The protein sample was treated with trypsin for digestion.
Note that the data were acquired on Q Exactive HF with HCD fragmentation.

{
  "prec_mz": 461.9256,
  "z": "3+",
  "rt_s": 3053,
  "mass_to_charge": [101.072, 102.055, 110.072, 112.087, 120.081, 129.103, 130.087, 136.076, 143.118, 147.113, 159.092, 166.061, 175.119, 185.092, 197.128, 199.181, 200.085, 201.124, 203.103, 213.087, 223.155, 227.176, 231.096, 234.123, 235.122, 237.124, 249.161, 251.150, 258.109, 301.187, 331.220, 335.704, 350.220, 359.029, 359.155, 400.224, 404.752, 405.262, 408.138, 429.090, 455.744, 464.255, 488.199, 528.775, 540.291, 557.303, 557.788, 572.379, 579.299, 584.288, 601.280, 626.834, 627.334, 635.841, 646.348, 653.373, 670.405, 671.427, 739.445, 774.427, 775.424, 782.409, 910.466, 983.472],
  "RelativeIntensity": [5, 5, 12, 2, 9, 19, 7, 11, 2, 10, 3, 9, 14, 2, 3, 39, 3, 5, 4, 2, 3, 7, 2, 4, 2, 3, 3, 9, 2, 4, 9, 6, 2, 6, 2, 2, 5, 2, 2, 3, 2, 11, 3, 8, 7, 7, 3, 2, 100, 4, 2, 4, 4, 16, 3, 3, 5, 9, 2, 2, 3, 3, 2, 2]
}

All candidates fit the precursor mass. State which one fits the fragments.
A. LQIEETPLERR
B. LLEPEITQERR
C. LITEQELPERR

C, that is, LITEQELPERR. How many b and y ions does each candidate match? 5 for A, 5 for B and 10 for C.

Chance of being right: 0.99
Annotation: 101.07 -> Imm-Q | 102.06 -> Imm-E | 112.09 -> Imm-R-NH3 | 175.12 -> y1 | 199.18 -> a2 | 203.10 -> TE-CO internal | 213.09 -> TE-H2O internal | 227.18 -> b2 | 231.10 -> TE internal | 258.11 -> EQ internal | 331.22 -> y2 | 335.70 -> y5 2+ | 359.16 -> TEQ internal | 400.22 -> y6 2+ | 455.74 -> y7-NH3 2+ | 464.26 -> y7 2+ | 488.20 -> TEQE internal | 528.78 -> y8 2+ | 540.29 -> y4-NH3 | 579.30 -> y9 2+ | 626.83 -> y10-H2O 2+ | 627.33 -> y10-NH3 2+ | 635.84 -> y10 2+ | 653.37 -> y5-NH3 | 670.41 -> y5 | 782.41 -> y6-NH3 | 910.47 -> y7-NH3